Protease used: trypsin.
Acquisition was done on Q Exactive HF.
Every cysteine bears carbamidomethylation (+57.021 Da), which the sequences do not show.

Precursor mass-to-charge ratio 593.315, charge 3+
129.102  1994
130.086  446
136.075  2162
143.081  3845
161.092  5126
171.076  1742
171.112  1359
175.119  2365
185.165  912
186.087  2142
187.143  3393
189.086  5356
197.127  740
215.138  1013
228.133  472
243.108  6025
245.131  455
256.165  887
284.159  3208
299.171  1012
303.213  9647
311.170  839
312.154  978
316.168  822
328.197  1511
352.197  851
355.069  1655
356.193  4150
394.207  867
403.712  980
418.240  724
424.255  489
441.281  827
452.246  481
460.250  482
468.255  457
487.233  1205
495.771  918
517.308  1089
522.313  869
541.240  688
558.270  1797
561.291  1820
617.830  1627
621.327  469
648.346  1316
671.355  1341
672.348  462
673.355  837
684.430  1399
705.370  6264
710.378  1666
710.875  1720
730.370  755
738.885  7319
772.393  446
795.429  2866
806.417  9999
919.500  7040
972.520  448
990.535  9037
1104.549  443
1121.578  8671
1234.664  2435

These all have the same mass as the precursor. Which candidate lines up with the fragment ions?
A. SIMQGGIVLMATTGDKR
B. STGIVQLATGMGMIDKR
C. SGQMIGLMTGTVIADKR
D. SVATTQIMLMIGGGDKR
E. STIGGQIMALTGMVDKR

Candidate E. Tally of matched b and y ions: 3 for A, 6 for B, 3 for C, 4 for D and 21 for E.

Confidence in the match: 0.99
Fragment matches:
806.42,y7
303.21,y2
990.54,y9
1121.58,y10
738.89,y14²⁺
919.50,y8
705.37,y6
243.11,internal-GGQ
189.09,b2
161.09,a2
356.19,internal-IGGQ
187.14,internal-TI-CO
284.16,b3-H2O
795.43,y15²⁺
1234.66,y11
175.12,y1
186.09,internal-GQ
561.29,y10²⁺
171.08,b2-H2O
710.88,y13²⁺ 13C
710.38,y13²⁺
617.83,y11²⁺
171.11,internal-IG
648.35,y5
517.31,y4
215.14,internal-TI
299.17,internal-GQI
403.71,y7²⁺
495.77,y9²⁺
673.36,y12-NH3²⁺
316.17,y5-NH3²⁺
730.37,y14-NH3²⁺
197.13,internal-TI-H2O
418.24,y3
460.25,y8²⁺
228.13,internal-IGG
245.13,internal-IM
972.52,b10
1104.55,y10-NH3